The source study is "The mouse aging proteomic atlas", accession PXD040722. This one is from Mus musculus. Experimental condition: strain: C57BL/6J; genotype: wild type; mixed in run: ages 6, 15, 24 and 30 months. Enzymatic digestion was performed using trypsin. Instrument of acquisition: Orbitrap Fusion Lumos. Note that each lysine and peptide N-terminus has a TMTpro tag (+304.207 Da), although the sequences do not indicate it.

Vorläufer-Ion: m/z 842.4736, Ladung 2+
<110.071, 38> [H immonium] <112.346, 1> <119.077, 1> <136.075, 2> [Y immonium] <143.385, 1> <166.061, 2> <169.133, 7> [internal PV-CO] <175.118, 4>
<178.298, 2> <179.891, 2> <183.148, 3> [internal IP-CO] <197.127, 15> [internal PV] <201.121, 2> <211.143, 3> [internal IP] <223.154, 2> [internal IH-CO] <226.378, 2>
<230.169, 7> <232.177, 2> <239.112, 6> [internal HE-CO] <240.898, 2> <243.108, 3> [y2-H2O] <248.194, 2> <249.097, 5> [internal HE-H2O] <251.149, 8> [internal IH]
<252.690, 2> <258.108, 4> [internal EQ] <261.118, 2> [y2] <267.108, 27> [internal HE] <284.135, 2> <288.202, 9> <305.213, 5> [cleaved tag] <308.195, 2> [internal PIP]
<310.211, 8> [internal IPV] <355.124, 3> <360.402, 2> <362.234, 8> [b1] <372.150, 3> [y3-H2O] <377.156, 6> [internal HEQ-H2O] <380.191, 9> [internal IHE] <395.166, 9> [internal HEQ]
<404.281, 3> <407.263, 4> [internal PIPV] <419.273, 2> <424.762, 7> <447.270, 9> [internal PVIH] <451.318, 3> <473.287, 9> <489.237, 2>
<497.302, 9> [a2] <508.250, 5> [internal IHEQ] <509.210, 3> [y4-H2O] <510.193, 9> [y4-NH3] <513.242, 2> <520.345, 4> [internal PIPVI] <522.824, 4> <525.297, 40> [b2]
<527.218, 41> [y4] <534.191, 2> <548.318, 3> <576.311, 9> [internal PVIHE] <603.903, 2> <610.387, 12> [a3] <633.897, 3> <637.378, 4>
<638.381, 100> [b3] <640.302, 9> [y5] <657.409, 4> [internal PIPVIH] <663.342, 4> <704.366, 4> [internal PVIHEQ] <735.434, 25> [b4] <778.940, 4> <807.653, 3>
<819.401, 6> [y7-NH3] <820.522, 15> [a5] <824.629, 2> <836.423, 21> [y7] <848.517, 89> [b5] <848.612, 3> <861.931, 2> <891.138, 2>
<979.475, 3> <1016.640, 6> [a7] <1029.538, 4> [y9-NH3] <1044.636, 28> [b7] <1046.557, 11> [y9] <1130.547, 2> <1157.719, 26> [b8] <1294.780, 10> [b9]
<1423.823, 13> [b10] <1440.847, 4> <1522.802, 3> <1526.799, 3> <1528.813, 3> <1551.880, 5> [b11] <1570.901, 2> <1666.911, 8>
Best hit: GYIPIPVIHEQN - 0.99
Modified residues: only the fixed ones | Molecular formula: C72[13C]7H123N17[15N]2O21 | Mass error: +0.6 ppm | Matched intensity: 83% | Taxon: Mus musculus | Precursor neutral mass: 1682.933 Da | Specificity: one end was not made by the enzyme | Residues whose order the peaks leave open: P6-V7